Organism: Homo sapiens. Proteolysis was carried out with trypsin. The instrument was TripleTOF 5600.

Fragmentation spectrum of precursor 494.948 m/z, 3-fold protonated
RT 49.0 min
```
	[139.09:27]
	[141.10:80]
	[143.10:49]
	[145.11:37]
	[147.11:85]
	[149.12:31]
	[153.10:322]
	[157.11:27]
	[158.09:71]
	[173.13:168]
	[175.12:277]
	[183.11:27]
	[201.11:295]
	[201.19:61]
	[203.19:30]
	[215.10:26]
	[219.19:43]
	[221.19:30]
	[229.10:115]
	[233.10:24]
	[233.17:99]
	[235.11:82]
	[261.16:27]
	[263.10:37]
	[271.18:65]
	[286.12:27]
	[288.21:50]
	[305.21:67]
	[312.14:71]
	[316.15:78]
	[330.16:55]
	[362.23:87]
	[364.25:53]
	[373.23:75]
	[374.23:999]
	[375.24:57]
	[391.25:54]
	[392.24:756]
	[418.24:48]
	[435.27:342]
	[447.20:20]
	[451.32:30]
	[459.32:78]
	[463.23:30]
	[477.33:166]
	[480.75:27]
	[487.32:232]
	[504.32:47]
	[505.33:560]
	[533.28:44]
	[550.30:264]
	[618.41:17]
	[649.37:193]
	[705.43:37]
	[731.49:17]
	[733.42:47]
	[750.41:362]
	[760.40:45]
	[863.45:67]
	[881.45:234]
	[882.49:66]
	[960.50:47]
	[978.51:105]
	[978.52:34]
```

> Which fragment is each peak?
y1 +R: 175.12
y2 +I: 288.21
y3 +F: 435.27
y4 +D: 550.30
y5 +V: 649.37
y6 +T: 750.41
y7 +M: 881.45
y8 +P: 978.51
b1 +(itraq8)-S: 392.24
b2 +I: 505.33
b4 +PM: 733.42
y1-18: 157.11
y1-17: 158.09
y2-17: 271.18
y3-17: 418.24
y4-17: 533.28
y7-18: 863.45
y8-18: 960.50
y8-18(2+): 480.75
b2-18: 487.32
a1: 364.25
a2: 477.33
int. PM: 229.10
int. FI-28: 233.17
int. FI: 261.16
int. DF: 263.10

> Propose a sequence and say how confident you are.
(itraq8)-SIPMTVDFIR (prob. 99%)

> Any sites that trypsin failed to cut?
No, none.